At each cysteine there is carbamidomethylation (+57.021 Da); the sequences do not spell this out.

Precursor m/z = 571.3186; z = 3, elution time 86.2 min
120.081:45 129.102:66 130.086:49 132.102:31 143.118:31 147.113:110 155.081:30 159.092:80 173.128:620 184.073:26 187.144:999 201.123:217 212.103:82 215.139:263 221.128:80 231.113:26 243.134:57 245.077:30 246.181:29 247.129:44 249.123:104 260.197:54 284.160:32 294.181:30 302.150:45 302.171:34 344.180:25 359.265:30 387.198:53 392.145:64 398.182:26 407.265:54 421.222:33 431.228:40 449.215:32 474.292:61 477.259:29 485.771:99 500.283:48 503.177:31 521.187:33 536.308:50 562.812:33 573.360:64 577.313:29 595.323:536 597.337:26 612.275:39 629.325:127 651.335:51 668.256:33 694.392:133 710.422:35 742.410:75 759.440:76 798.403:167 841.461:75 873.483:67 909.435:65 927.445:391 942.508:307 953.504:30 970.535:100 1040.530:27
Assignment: SGK(gg)LEIPNWVDIVK (99%)
PTMs: a diglycine remnant of ubiquitin on K3; Formula: C78H126N20O23; Monoisotopic mass: 1710.9305 Da; Precursor error: +2.0 ppm; Matched intensity: 19%; Protein: 40s ribosomal protein s19 (A0A0F7SGS6); Order taken from the database: S1-K3
Fragment ions:
147.113: y1 +K
246.181: y2 +V
359.265: y3 +I
474.292: y4 +D
573.360: y5 +V
759.440: y6 +W
873.483: y7 +N
970.535: y8 +P
485.771: y8^2+
387.198: b3 +SGK(gg)
500.283: b4 +L
629.325: b5 +E
742.410: b6 +I
953.504: b8 +PN
477.259: b8^2+
129.102: y1-18
130.086: y1-17
159.092: W immonium
Likely interfering peptide: TLEFDEFLK [z=2] - b2 215.139, y2 260.197, b3 344.180, y3 407.265, y4 536.308, y5 651.335, y6 798.403, y7 927.445, y8 1040.530

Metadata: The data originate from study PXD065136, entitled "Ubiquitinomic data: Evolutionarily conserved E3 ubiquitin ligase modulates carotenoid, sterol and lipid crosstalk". Organism(s): Phaffia rhodozyma. Sample conditions: strain: CBS 6938; material: cells; time: 12 h culture; extract: K-ε-GG ubiquitin remnant peptide enrichment. The digestion used trypsin. MS instrument: Q Exactive HF-X | fragmentation: HCD.